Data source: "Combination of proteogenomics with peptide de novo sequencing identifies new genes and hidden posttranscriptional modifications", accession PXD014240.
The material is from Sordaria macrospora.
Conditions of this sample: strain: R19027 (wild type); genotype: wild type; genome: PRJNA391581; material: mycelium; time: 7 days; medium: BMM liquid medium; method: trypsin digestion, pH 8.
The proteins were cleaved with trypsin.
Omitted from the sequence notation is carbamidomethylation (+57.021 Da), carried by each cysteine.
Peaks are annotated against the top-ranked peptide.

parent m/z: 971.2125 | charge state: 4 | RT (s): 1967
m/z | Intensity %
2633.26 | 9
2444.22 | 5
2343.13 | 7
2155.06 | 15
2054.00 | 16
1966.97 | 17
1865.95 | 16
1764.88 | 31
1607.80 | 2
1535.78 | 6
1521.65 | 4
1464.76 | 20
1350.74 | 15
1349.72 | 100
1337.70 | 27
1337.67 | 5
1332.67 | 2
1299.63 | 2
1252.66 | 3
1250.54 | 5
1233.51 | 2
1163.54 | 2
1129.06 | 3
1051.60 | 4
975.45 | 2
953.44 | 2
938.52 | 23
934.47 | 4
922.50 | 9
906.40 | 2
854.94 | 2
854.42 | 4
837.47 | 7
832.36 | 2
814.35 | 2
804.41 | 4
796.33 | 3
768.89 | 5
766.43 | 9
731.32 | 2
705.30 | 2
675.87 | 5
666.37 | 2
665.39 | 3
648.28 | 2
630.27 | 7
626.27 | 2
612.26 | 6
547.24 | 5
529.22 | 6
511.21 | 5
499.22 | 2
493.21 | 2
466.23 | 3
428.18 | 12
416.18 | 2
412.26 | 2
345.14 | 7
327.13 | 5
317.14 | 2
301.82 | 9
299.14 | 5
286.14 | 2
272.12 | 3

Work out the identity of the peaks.
299.14 [PSN internal], 317.14 [a4+], 327.13 [b4-H2O+], 345.14 [b4+], 428.18 [b5-H2O+], 529.22 [b6-H2O+], 547.24 [b6+], 630.27 [b7-H2O+], 648.28 [b7+], 665.39 [y6+], 666.37 [y13-H2O++], 731.32 [b8-H2O+], 766.43 [y7+], 832.36 [b9-H2O+], 837.47 [y8+], 854.42 [y17++], 938.52 [y9+], 1051.60 [y10+], 1233.51 [b13-NH3+], 1250.54 [b13+], 1252.66 [y12+], 1349.72 [y13+], 1464.76 [y14+], 1521.65 [b16-H2O+], 1535.78 [y15+], 1764.88 [y18+], 1865.95 [y19+], 1966.97 [y20+], 2054.00 [y21+], 2155.06 [y22+], 2343.13 [y24+], 2444.22 [y25+]

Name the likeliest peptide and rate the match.
DAGTTTTTTNTNASTTSTTSTTGTAADPSNITATTTTSKK
Probability: 99%

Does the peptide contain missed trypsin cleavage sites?
n = 1; after K39.

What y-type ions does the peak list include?
y6, y7, y8, y9, y10, y12, y13, y14, y15, y17, y18, y19, y20, y21, y22, y24 and y25.